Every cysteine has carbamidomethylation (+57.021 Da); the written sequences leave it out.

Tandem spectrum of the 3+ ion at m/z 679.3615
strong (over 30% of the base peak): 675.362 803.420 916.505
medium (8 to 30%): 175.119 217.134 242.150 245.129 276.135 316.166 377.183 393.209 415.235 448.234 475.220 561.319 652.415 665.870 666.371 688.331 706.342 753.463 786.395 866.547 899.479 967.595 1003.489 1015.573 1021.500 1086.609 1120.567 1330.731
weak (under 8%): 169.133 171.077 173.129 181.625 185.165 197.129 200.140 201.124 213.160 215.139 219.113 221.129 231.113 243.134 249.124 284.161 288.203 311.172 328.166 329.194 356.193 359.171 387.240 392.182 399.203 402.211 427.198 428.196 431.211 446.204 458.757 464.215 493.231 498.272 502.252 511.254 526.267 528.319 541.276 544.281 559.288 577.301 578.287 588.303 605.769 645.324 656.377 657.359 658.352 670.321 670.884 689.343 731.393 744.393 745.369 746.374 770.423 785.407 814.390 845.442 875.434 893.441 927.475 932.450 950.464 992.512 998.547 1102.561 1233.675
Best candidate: GAFTSLEPFAVLQNLCIR (confidence 0.99)
Mods: only the fixed ones | Mass error: +3.2 ppm | Share of listed intensity explained: 72% | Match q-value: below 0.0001 | Order not shown by the fragments: G1-F3, P8-F9
Peak annotations: internal SL-CO (173.13), y1 (175.12), internal VL-CO (185.17), internal SL (201.12), internal VL (213.16), internal LE-CO (215.14), internal PF-CO (217.13), internal AF (219.11), internal FT-CO (221.13), internal FT-H2O (231.11), internal LQ (242.15), internal LE (243.13), internal PF (245.13), internal FT (249.12), b3 (276.14), y2 (288.20), internal PFA (316.17), internal LQN (356.19), b4-H2O (359.17), b4 (377.18), y6(2+) (402.21), internal PFAV (415.24), y3-NH3 (431.21), b5-H2O (446.20), y3 (448.23), y7(2+) (458.76), b5 (464.22), internal PFAVL (528.32), b6-H2O (559.29), y4 (561.32), b6 (577.30), internal PFAVLQ (656.38), y11-NH3(2+) (657.36), y11(2+) (665.87), y11(2+) iso1 (666.37), y5 (675.36), b7-H2O (688.33), b7 (706.34), y6-NH3 (786.40), y6 (803.42), y7-NH3 (899.48), y7 (916.51), b9-H2O (932.45), b9 (950.46), y8-NH3 (998.55), b10-H2O (1003.49), y8 (1015.57), b10 (1021.50), y9 (1086.61), b11-H2O (1102.56), b11 (1120.57), y11 (1330.73)

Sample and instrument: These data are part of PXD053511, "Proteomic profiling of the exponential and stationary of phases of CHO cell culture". Sample source (organism): Cricetulus griseus. Sample details: strain: CHO-K1GS (non-antibody producing); material: cell pellet; medium: CD FortiCHO with 4 mM L-glutamine; treatment: cycloheximide before harvest; dose: 100 µg/ml for 5 min; time: 96 h (exponential phase). Protease used: trypsin. The instrument was Orbitrap Eclipse, and the fragmentation method was HCD.